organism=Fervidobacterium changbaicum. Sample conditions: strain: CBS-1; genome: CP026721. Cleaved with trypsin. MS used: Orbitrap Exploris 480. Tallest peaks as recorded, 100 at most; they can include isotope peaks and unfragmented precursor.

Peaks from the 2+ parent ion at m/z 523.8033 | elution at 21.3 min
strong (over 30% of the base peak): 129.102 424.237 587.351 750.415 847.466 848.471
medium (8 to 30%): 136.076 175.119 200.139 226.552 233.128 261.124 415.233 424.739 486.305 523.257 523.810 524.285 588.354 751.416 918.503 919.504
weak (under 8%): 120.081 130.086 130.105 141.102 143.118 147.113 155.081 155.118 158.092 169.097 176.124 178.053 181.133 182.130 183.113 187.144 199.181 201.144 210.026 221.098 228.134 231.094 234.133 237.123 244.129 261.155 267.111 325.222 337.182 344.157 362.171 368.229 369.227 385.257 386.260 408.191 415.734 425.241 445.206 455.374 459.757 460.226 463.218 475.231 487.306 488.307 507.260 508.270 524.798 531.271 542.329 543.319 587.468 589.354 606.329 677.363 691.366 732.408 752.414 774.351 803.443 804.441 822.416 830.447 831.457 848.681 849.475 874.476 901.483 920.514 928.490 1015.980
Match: KAPYTTPIR [99%]
Calculated mass: 1045.5920 Da
Matched intensity: 68%
Bonds covered: 7 of 8
Protein: Probable glycine dehydrogenase (decarboxylating) subunit 2 (gcvPB, A0ABX5QRC0)
Species: Fervidobacterium changbaicum
Precursor neutral mass: 1045.592 Da
Stretches of unproven order: P7-I8
Annotated peaks:
136.076  immonium Y
141.102  internal AP-CO
158.092  y1-NH3
169.097  internal AP
175.119  y1
176.124  y1 13C
182.130  b2-H2O
183.113  b2-NH3
200.139  b2
201.144  b2 13C
233.128  internal PY-CO
234.133  internal PY-CO 13C
261.124  internal PY
362.171  internal PYT
368.229  y3-NH3
385.257  y3
386.260  y3 13C
415.233  y7-H2O++
415.734  y7-H2O++ 13C
424.237  y7++
424.739  y7++ 13C
425.241  y7++ 13C2
459.757  y8++
463.218  internal PYTT
486.305  y4
487.306  y4 13C
488.307  y4 13C2
587.351  y5
588.354  y5 13C
589.354  y5 13C2
732.408  y6-H2O
750.415  y6
751.416  y6 13C
752.414  y6 13C2
830.447  y7-NH3
831.457  y7-NH3 13C
847.466  y7
848.471  y7 13C
849.475  y7 13C2
901.483  y8-NH3
918.503  y8
919.504  y8 13C
920.514  y8 13C2